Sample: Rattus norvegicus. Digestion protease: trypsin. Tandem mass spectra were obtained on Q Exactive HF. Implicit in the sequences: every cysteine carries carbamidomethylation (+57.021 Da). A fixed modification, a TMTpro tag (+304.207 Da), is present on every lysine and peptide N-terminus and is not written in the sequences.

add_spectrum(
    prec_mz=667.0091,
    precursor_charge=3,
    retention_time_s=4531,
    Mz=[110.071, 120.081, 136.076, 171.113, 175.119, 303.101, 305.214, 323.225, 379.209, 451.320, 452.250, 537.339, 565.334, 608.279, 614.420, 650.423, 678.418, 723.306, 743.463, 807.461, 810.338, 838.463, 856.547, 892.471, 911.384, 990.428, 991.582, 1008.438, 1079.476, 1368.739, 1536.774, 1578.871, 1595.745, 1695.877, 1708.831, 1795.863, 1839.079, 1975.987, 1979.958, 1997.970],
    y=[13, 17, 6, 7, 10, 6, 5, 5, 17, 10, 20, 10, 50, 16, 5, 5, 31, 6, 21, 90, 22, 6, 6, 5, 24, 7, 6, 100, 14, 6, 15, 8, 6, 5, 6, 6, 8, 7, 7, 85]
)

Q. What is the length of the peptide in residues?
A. 15 residues.

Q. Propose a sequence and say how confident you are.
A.
1) M[Oxidation]ILEIAPTSDNDFGR (confidence 99%)

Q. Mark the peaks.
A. 120.08: imm. F, 175.12: y1+, 305.21: cleaved tag, 379.21: y3+, 452.25: b1+, 537.34: a2+, 565.33: b2+, 608.28: y5+, 614.42: b3-CH4SO+, 650.42: a3+, 678.42: b3+, 723.31: y6+, 743.46: b4-CH4SO+, 807.46: b4+, 810.34: y7+, 856.55: b5-CH4SO+, 911.38: y8+, 990.43: y9-H2O+, 991.58: b6+, 1008.44: y9+, 1079.48: y10+

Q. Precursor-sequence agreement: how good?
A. Error in ppm: +0.1 (calculated m/z 667.0090).